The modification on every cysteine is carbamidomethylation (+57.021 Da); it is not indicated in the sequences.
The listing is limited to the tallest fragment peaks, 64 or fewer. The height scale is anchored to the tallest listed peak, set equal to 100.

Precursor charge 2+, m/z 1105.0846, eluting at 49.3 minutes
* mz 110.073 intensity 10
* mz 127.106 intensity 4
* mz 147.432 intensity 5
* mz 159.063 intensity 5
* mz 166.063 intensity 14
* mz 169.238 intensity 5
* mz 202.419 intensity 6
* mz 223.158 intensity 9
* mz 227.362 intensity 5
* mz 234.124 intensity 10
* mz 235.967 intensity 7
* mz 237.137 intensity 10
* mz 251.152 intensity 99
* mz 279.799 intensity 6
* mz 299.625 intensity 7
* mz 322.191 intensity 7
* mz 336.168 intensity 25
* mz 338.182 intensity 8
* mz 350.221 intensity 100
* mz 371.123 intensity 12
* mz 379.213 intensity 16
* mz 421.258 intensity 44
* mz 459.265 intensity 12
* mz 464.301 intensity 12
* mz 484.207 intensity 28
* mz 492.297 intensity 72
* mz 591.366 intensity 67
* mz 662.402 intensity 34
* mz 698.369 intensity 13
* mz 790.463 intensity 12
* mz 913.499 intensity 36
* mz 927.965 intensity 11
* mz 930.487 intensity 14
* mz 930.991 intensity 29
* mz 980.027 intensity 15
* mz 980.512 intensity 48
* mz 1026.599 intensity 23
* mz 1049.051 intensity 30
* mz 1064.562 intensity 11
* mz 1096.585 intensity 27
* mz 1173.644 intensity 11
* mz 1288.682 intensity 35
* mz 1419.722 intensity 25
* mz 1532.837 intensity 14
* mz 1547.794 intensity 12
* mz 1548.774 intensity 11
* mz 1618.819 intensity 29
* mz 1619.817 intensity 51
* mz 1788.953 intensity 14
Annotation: 110.073: immonium H | 223.158: a2+ | 237.137: HV internal | 251.152: b2+ | 338.182: y2+ | 350.221: b3+ | 379.213: HVAA internal | 421.258: b4+ | 464.301: a5+ | 492.297: b5+ | 591.366: b6+ | 662.402: b7+ | 698.369: y5+ | 790.463: b8+ | 913.499: y7+ | 930.487: y16++ | 930.991: y16++ iso1 | 980.027: y17++ | 1096.585: p-NH3++ | 1173.644: y9+ | 1288.682: y10+ | 1419.722: y11+ | 1547.794: y12+ | 1618.819: y13+ | 1619.817: y13+ iso1
Hits:
  IHVAAVAQMDFISKNFVYR (confidence 99%)
Chemical formula: C102H157N27O26S
Calculated monoisotopic mass: 2208.1514 Da
Precursor mass error: +1.5 ppm
Intensity explained: 71%
Cleavages seen: 12 of 18
From protein: tRNA wybutosine-synthesizing protein 5 (TYW5, A2RUC4)
Organism: Homo sapiens
Neutral mass: 2208.155 Da
Residues whose order the peaks leave open: I1-H2, F11-I12, S13-K14, N15-V17, Y18-R19

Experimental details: The material is from Homo sapiens. Peptides were produced with trypsin as the protease. The fragmentation method was HCD.